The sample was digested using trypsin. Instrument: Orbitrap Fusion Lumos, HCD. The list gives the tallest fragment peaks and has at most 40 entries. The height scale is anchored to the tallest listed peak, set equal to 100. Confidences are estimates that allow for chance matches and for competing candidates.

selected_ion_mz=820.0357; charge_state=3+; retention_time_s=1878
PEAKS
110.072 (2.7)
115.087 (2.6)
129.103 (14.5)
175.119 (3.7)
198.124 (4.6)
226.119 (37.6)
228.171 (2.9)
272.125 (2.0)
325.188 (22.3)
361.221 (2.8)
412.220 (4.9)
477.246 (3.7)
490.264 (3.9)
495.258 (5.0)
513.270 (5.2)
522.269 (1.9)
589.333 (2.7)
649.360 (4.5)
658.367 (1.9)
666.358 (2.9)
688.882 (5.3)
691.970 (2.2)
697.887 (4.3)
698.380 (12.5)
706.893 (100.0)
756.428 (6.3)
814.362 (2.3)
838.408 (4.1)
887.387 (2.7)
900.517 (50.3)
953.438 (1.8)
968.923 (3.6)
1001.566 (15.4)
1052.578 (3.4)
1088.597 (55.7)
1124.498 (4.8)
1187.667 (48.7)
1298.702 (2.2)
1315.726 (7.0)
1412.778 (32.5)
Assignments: 1124.498 y10 | 838.408 y7 | 175.119 y1 | 968.923 y16^2 | 666.358 y5 | 110.072 imm(H) | 887.387 y15^2 | 814.362 precursor-NH3^3 | 272.125 b3 | 522.269 b5 | 953.438 y8
Top candidate: VDGLHYFSD(cam)DKGNDGDQTYVR
Chance of being right: 15%
Could also be: VDGLHYFSDD(cam)KGNDGDQTYVR 15%; VDGLHYFSDDK(cam)GNDGDQTYVR 5%; something unlisted 65%
The peaks do not settle the modification site.
Measured neutral mass: 2457.085 Da